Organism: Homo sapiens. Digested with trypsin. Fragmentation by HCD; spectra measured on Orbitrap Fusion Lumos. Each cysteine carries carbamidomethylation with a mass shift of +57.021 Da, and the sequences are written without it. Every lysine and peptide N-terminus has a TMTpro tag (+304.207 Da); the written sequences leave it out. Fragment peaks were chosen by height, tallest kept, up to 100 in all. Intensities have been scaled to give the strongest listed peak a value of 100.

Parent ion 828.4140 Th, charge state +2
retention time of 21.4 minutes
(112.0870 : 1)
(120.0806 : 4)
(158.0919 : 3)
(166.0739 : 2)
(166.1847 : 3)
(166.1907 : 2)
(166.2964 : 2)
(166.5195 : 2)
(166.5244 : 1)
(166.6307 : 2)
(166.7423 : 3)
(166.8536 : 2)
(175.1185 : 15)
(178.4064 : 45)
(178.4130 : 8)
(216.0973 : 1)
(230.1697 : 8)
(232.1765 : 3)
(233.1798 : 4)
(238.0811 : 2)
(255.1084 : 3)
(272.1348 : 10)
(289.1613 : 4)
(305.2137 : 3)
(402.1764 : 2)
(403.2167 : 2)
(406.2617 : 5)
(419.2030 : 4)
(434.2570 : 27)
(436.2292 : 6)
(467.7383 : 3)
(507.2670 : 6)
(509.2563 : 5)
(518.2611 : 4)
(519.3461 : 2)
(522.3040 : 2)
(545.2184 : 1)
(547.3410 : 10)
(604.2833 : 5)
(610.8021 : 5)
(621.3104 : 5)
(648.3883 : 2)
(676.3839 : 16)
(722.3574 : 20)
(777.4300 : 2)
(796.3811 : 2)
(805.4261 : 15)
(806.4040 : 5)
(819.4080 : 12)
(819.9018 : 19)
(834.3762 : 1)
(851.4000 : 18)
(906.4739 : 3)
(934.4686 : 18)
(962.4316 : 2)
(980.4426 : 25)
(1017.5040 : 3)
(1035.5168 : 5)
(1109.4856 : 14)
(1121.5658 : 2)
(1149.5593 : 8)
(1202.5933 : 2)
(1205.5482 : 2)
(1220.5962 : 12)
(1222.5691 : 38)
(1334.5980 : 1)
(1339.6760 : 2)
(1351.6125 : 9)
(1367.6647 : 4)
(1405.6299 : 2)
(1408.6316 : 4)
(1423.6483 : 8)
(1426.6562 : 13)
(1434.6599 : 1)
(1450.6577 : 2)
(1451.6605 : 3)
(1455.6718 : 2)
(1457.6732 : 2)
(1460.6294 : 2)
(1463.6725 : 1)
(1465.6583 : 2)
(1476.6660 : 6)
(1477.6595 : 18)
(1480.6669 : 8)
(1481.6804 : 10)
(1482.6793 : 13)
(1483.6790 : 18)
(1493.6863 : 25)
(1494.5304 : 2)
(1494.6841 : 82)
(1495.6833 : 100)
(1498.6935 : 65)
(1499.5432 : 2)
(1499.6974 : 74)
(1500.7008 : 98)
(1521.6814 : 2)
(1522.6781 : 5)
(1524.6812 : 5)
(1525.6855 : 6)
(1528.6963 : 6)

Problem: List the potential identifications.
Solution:
- ELEEETNAFNR	0.99

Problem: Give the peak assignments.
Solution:
112.0870: immonium R-17
120.0806: immonium F
158.0919: y1-17
175.1185: y1
272.1348: y2-17
289.1613: y2
305.2137: tag ion
406.2617: a1
419.2030: y3-17
434.2570: b1
436.2292: y3
507.2670: y4
519.3461: a2
547.3410: b2
604.2833: y5-17
621.3104: y5
648.3883: a3
676.3839: b3
722.3574: y6
777.4300: a4
805.4261: b4
819.4080: precursor-18^2+
819.9018: precursor-17^2+
834.3762: y7-17
851.4000: y7
906.4739: a5
934.4686: b5
962.4316: y8-18
980.4426: y8
1017.5040: b6-18
1035.5168: b6
1109.4856: y9
1121.5658: a7
1149.5593: b7
1202.5933: b8-18
1205.5482: y10-17
1220.5962: b8
1222.5691: y10
1339.6760: a9
1367.6647: b9

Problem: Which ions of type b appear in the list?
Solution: b1, b2, b3, b4, b5, b6, b7, b8 and b9.

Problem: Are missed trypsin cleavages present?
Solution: Missed sites: 0.

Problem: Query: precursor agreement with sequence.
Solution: Taking 828.4134 as the calculated m/z, the error equals +0.7 ppm.

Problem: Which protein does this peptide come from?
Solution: Septin-8 (SEPTIN8, Q92599), residues 390 to 400.